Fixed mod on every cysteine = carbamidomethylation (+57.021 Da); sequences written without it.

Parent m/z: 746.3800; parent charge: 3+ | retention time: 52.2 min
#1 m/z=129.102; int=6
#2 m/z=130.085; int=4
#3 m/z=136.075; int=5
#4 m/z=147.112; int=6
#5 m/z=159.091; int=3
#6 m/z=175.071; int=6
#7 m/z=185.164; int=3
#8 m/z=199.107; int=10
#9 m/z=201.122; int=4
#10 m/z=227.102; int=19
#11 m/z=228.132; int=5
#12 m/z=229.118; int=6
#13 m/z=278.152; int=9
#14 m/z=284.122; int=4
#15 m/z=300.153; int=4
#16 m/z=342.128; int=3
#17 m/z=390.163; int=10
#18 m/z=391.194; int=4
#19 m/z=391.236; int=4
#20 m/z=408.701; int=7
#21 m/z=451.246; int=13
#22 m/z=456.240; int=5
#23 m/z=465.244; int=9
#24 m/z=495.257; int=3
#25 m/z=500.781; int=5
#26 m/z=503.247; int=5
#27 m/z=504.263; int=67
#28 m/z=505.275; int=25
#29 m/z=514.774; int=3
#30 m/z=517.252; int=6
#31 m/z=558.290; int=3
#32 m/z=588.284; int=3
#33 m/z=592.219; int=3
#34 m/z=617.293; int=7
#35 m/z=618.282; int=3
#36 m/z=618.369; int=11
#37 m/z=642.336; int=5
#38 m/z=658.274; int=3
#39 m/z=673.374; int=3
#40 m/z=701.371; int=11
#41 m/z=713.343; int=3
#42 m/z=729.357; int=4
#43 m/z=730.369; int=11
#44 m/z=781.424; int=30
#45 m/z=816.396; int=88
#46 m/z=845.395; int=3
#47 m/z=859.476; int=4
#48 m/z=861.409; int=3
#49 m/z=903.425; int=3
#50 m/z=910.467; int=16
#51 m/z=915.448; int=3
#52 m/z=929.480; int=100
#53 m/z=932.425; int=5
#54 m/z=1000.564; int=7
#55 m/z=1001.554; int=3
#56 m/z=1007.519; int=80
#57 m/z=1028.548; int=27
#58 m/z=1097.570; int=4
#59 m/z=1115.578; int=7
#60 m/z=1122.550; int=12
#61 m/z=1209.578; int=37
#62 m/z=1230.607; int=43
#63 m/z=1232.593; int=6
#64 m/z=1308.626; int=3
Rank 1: (carb)-DVMKALDLVSDPEYINLMK - 90%
PTMs: carbamylation on the N-terminus
Chemical formula: C98H161N23O32S2
Precursor error: +2.8 ppm
Share of listed intensity explained: 87%
Backbone bonds with an ion: 15 of 18
Source protein: Ubiquitin carboxyl-terminal hydrolase MINDY-3 (MINDY3, Q9H8M7)
Measured neutral mass: 2236.118 Da
Labelled peaks: [(147.112, "y(1) +K"), (278.152, "y(2) +M"), (391.236, "y(3) +L"), (505.275, "y(4) +N"), (618.369, "y(5) +I"), (781.424, "y(6) +Y"), (910.467, "y(7) +E"), (1007.519, "y(8) +P"), (504.263, "y(8)^2+"), (1122.550, "y(9) +D"), (1209.578, "y(10) +S"), (1308.626, "y(11) +V"), (517.252, "b(4)"), (588.284, "b(5) +A"), (701.371, "b(6) +L"), (816.396, "b(7) +D"), (408.701, "b(7)^2+"), (929.480, "b(8) +L"), (465.244, "b(8)^2+"), (1028.548, "b(9) +V"), (514.774, "b(9)^2+"), (1115.578, "b(10) +S"), (558.290, "b(10)^2+"), (1230.607, "b(11) +D"), (129.102, "y(1)-18"), (130.085, "y(1)-17"), (495.257, "y(8)-18^2+"), (456.240, "b(8)-18^2+"), (1097.570, "b(10)-18"), (915.448, "b(16)-17^2+"), (673.374, "a(6)"), (199.107, "int(PE-28)"), (201.122, "int(LD-28)"), (227.102, "int(PE)"), (228.132, "int(IN)"), (229.118, "int(LD)"), (300.153, "int(ALD)"), (342.128, "int(DPE)"), (390.163, "int(PEY)"), (503.247, "int(PEYI)"), (617.293, "int(PEYIN)"), (136.075, "imm(Y)")]

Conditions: The sample derives from Homo sapiens. Fragmentation was carried out by HCD.